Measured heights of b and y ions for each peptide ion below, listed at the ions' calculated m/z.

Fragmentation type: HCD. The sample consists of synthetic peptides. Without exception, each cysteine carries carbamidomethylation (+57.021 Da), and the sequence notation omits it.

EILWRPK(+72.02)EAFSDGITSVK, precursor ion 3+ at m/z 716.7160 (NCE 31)
147.113 28 y(1)
243.134 49 b(2)
246.181 15 y(2)
333.213 18 y(3)
360.200 3 y(7)^2
434.261 24 y(4)
477.251 15 y(9)^2
547.345 1 y(5)
598.327 1 b(9)^2
604.366 27 y(6)
719.393 19 y(7)
725.875 7 y(13)^2
803.925 27 y(14)^2
806.425 63 y(8)
896.965 26 y(15)^2
953.494 100 y(9)
953.507 100 y(16)^2
995.567 2 b(7)
1024.531 15 y(10)

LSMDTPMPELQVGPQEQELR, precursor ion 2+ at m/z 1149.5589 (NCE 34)
175.119 25 y(1)
201.123 9 b(2)
288.203 11 y(2)
447.191 5 b(4)
545.304 7 y(4)
548.238 13 b(5)
761.897 12 y(13)^2
776.332 5 b(7)
899.458 26 y(7)
956.480 95 y(8)
1055.548 41 y(9)
1183.607 30 y(10)
1296.691 19 y(11)
1425.733 7 y(12)
1522.786 100 y(13)
1653.827 10 y(14)
1750.879 40 y(15)

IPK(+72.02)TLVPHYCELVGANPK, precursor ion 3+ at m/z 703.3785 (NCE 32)
147.113 71 y(1)
211.144 34 b(2)
244.166 100 y(2)
358.208 21 y(3)
411.260 38 b(3)
414.235 9 y(8)^2
479.790 15 b(8)^2
486.267 35 y(5)
512.308 33 b(4)
561.321 8 b(9)^2
585.336 16 y(6)
625.392 3 b(5)
644.311 9 y(11)^2
692.838 5 y(12)^2
698.420 13 y(7)
724.460 26 b(6)
827.462 25 y(8)
840.445 9 b(14)^2
958.572 3 b(8)

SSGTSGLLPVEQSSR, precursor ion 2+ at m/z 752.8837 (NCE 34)
175.071 5 b(2)
175.119 13 y(1)
232.093 1 b(3)
262.151 1 y(2)
333.140 3 b(4)
349.183 2 y(3)
401.706 2 y(7)^2
477.194 2 b(6)
477.242 9 y(4)
590.278 3 b(7)
606.284 6 y(5)
703.362 3 b(8)
705.353 2 y(6)
802.405 100 y(7)
915.489 32 y(8)
1028.573 8 y(9)
1085.595 18 y(10)
1172.627 18 y(11)
1273.675 1 y(12)
1330.696 1 y(13)

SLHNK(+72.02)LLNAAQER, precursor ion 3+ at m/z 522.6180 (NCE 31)
175.119 27 y(1)
201.123 5 b(2)
216.614 1 y(3)^2
252.132 3 y(4)^2
287.651 3 y(5)^2
304.162 8 y(2)
326.674 24 b(5)^2
338.182 11 b(3)
344.672 2 y(6)^2
383.216 11 b(6)^2
432.220 42 y(3)
439.758 4 b(7)^2
452.225 16 b(4)
496.780 4 b(8)^2
503.257 59 y(4)
532.298 6 b(9)^2
574.294 50 y(5)
652.341 59 b(5)
683.365 1 y(11)^2
688.337 100 y(6)
765.425 58 b(6)
801.421 27 y(7)
878.509 11 b(7)
992.552 2 b(8)
1114.621 1 y(9)

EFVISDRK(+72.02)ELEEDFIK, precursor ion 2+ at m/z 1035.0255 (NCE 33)
147.113 66 y(1)
260.197 47 y(2)
277.118 86 b(2)
376.187 52 b(3)
407.265 40 y(3)
489.271 7 b(4)
522.292 20 y(4)
588.798 6 b(9)^2
645.340 7 b(10)^2
651.335 18 y(5)
689.864 10 y(10)^2
709.862 6 b(11)^2
780.377 8 y(6)
790.894 4 y(12)^2
831.896 16 b(13)^2
847.431 10 b(7)
847.436 10 y(13)^2
893.461 10 y(7)
896.970 5 y(14)^2
1047.547 7 b(8)
1176.589 36 b(9)
1289.674 21 b(10)
1378.721 6 y(10)
1418.716 30 b(11)
1547.759 23 b(12)
1580.780 10 y(12)
1662.786 100 b(13)
1693.864 7 y(13)
1809.854 32 b(14)
1922.938 11 b(15)

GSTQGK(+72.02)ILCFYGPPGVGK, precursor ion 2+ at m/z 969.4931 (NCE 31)
145.061 3 b(2)
147.113 12 y(1)
204.134 39 y(2)
246.108 5 b(3)
303.203 2 y(3)
360.224 9 y(4)
374.167 9 b(4)
431.188 6 b(5)
457.277 21 y(5)
461.245 3 y(9)^2
554.330 100 y(6)
597.802 8 y(11)^2
611.351 86 y(7)
631.305 9 b(6)
744.389 8 b(7)
774.414 23 y(8)
857.473 2 b(8)
897.466 2 y(16)^2
921.483 28 y(9)
1164.572 1 b(10)
1307.682 1 y(12)
1327.635 3 b(11)
1384.657 1 b(12)
1507.798 1 y(13)
1564.819 3 y(14)
1734.852 1 b(16)

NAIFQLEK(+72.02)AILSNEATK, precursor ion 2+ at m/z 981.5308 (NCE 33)
147.113 10 y(1)
186.087 62 b(2)
248.160 14 y(2)
299.171 100 b(3)
319.198 15 y(3)
446.240 10 b(4)
448.240 10 y(4)
562.283 19 y(5)
574.298 8 b(5)
649.315 63 y(6)
687.382 9 b(6)
762.399 55 y(7)
816.425 2 b(7)
875.483 41 y(8)
946.520 52 y(9)
1016.541 3 b(8)
1087.578 6 b(9)
1146.636 33 y(10)
1275.679 45 y(11)
1388.763 31 y(12)
1516.822 12 y(13)
1663.890 19 y(14)
1776.974 2 y(15)

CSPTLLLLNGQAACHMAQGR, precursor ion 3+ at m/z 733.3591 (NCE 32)
175.119 49 y(1)
232.140 17 y(2)
248.070 43 b(2)
345.123 12 b(3)
350.171 8 y(6)^2
360.199 21 y(3)
430.187 5 y(7)^2
431.236 45 y(4)
465.705 20 y(8)^2
501.224 15 y(9)^2
559.254 15 b(5)
562.277 40 y(5)
565.253 5 y(10)^2
593.764 31 y(11)^2
650.785 100 y(12)^2
672.339 22 b(6)
699.336 38 y(6)
707.327 59 y(13)^2
763.869 55 y(14)^2
820.411 64 y(15)^2
859.366 38 y(7)
876.953 22 y(16)^2
927.477 11 y(17)^2
930.403 36 y(8)
976.004 25 y(18)^2
1001.440 58 y(9)
1129.499 12 y(10)
1186.520 32 y(11)
1300.563 48 y(12)
1413.647 16 y(13)
1526.731 5 y(14)